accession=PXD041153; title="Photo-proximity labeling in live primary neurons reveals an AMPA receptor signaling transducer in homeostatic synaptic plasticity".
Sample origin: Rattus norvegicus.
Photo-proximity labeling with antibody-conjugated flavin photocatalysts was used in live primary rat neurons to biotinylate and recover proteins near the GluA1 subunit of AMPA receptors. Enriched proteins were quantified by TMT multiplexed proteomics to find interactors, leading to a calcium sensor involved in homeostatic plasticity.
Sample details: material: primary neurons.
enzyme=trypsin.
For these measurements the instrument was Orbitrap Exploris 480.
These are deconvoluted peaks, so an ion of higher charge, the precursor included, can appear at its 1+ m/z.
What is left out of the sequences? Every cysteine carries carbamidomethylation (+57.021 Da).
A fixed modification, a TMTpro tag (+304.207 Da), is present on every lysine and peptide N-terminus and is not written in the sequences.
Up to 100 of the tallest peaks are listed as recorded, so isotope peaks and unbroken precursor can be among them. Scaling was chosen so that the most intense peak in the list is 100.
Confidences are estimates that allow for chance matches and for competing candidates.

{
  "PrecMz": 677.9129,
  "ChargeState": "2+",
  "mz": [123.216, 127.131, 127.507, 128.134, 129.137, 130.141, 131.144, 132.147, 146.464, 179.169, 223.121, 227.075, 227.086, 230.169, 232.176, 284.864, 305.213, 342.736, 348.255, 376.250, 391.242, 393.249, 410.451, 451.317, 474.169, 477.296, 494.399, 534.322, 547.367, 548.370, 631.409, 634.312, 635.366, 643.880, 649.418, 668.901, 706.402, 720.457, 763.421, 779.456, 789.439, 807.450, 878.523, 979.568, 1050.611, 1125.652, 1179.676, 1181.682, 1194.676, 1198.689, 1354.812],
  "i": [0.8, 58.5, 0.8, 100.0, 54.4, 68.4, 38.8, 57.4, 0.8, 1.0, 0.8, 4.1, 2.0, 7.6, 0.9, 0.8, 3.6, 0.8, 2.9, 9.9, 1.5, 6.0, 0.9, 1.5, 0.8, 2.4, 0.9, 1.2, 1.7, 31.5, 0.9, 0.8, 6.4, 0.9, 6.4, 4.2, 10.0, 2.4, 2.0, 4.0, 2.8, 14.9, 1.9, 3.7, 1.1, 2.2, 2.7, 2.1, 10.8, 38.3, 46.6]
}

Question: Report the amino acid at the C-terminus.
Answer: Lysine, written K.

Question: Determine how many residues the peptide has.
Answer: Residue count: 8.

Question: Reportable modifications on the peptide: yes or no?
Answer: No, nothing to report.

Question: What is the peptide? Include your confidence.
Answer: ATGTATPK, very strong

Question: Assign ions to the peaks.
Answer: reporter ion (127.131), reporter ion (128.134), reporter ion (129.137), reporter ion (130.141), reporter ion (131.144), reporter ion (132.147), whole tag (305.213), a1 (348.255), b1 (376.250), y1 (451.317), b2 (477.296), b3 (534.322), y2 (548.370), y3-H2O (631.409), b4 (635.366), y3 (649.418), precursor-H2O++ (668.901), b5 (706.402), y4 (720.457), a6 (779.456), b6-H2O (789.439), b6 (807.450), y6 (878.523), y7 (979.568), precursor (1354.812)

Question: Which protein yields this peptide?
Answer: Histone H1.4 (H1-4, P15865), residues 141 to 148.

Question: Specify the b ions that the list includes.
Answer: b1, b2, b3, b4, b5 and b6.

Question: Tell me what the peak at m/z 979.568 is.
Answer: The peak at m/z 979.568 comes from y7, that is, the last 7 residues (TGTATPK), charge 1+.